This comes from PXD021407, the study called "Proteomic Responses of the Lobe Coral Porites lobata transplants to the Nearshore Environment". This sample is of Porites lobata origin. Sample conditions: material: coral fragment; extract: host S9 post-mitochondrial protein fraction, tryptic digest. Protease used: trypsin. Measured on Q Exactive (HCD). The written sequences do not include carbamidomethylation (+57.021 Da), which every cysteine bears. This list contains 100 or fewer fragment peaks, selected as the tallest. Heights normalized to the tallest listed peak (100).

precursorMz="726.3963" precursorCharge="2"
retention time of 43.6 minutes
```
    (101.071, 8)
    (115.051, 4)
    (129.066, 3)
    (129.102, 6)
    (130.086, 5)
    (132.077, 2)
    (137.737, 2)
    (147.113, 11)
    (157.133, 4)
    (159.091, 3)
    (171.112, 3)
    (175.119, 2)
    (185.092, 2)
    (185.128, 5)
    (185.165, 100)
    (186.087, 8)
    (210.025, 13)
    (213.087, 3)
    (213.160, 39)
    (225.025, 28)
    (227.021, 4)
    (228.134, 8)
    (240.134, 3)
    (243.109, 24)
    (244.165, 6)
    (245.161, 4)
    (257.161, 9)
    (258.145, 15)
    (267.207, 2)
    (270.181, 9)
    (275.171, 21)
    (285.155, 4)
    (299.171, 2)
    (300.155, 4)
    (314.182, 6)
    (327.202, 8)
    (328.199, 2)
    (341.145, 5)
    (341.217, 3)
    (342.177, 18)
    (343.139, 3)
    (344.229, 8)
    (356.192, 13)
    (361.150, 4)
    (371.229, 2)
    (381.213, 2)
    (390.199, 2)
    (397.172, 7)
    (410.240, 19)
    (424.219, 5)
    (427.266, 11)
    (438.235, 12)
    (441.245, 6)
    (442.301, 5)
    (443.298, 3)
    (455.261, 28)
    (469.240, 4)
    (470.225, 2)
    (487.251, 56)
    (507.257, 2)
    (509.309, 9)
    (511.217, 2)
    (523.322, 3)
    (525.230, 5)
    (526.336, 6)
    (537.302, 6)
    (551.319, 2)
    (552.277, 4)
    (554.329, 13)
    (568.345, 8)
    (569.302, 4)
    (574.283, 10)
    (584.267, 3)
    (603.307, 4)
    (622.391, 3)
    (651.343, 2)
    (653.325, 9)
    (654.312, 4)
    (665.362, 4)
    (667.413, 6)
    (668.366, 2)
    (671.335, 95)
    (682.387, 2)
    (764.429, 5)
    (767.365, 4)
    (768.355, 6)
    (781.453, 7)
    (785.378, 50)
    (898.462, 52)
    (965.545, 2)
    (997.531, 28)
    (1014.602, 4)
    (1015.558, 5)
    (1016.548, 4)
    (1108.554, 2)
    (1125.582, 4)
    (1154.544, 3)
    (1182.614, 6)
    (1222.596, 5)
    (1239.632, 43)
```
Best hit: VLGGQVLNPSPDQK (almost certain, 99%)
Modified residues: none; Molecular formula: C63H106N18O21; Calculated monoisotopic mass: 1450.7780 Da; Precursor mass error: +0.0 ppm; Explained intensity: 79%; Protein: Transgelin (PLOB_00000053, A0ABN8MNQ7); Protein's organism: Porites lobata
Labelled peaks: 101.071 is imm(Q) | 115.051 is internal GG | 129.102 is y1-H2O+ | 130.086 is y1-NH3+ | 147.113 is y1+ | 171.112 is internal LG | 185.092 is internal PS | 185.165 is a2+ | 186.087 is internal GQ | 213.087 is internal PD | 213.160 is b2+ | 228.134 is internal QV | 243.109 is internal GGQ | 257.161 is y2-H2O+ | 258.145 is y2-NH3+ | 270.181 is b3+ | 275.171 is y2+ | 285.155 is internal GQV | 327.202 is b4+ | 341.145 is internal PDQ | 341.217 is internal QVL | 342.177 is internal GGQV | 356.192 is internal LGGQ | 390.199 is y3+ | 397.172 is internal PSPD | 427.266 is a5+ | 438.235 is b5-NH3+ | 455.261 is b5+ | 469.240 is y4-H2O+ | 470.225 is y4-NH3+ | 487.251 is y4+ | 525.230 is internal PSPDQ | 526.336 is a6+ | 537.302 is b6-NH3+ | 554.329 is b6+ | 574.283 is y5+ | 653.325 is y6-H2O+ | 654.312 is y6-NH3+ | 667.413 is b7+ | 671.335 is y6+ | 764.429 is b8-NH3+ | 767.365 is y7-H2O+ | 768.355 is y7-NH3+ | 781.453 is b8+ | 785.378 is y7+ | 898.462 is y8+ | 965.545 is b10+ | 997.531 is y9+ | 1108.554 is y10-NH3+ | 1125.582 is y10+ | 1182.614 is y11+ | 1222.596 is y12-NH3+ | 1239.632 is y12+